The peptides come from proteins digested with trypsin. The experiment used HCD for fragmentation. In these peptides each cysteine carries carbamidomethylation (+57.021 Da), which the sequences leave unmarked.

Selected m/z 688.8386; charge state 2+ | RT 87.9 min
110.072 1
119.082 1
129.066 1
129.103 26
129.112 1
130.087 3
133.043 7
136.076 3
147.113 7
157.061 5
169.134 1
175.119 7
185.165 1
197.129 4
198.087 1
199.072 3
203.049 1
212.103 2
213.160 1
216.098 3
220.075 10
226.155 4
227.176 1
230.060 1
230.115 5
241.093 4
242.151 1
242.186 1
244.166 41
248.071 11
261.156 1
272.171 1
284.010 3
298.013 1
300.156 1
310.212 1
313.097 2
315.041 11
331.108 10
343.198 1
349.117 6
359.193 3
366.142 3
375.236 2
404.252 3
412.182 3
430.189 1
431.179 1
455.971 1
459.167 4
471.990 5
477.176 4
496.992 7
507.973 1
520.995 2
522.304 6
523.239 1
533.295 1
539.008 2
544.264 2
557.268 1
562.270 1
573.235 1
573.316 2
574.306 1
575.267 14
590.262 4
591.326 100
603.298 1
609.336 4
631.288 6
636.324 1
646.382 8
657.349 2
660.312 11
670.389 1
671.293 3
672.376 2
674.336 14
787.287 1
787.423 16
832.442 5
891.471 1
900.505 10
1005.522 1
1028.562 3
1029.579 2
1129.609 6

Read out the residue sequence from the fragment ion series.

The precursor has m/z 688.8386 and charge 2+, which gives a neutral mass of 1375.663 Da.

y ions in order from the C-terminus, measured from water plus a proton (19.018):
y1 147.113: +128.095 = K
y2 244.166: +97.053 = P
y3 359.193: +115.027 = D
y5 575.267: +216.074 = a gap that fits D + T, or E + S (order open)
y6 674.336: +99.069 = V
y7 787.423: +113.087 = L/I
y8 900.505: +113.082 = L/I
y9 1028.562: +128.057 = Q
y10 1129.609: +101.047 = T
Intact peptide (MH+) less the final y ion: 247.06 = a gap that fits C(+57.02) + S (order open)

b ions in order from the N-terminus, measured from a proton (1.007):
b2 248.071: +247.064 = a gap that fits C(+57.02) + S (order open)
b3 349.117: +101.046 = T
b4 477.176: +128.059 = Q
b5 590.262: +113.086 = L/I

The steps fix <247.064>TQLLV<216.074>DPK, where a mass stands for residues that they leave open. Each L may be isoleucine.

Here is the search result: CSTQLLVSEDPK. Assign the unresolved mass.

247.064 Da is C[+57.0215]S, whose residues add up to 247.063.
216.074 Da is SE, whose residues add up to 216.075.
Peptide mass: 1375.665 Da (calculated).

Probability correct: 99%
Peak assignments:
mz,ion
244.166,y2+
129.103,y1-H2O+
787.423,y7+
575.267,y5+
674.336,y6+
248.071,b2+
900.505,y8+
331.108,b3-H2O+
220.075,a2+
133.043,a1+
147.113,y1+
1129.609,y10+
349.117,b3+
226.155,y2-H2O+
590.262,b5+
477.176,b4+
459.167,b4-H2O+
359.193,y3+
1028.562,y9+
130.087,y1-NH3+
343.198,internal-TQL
573.235,b5-NH3+
230.060,b2-H2O+
431.179,internal-VSED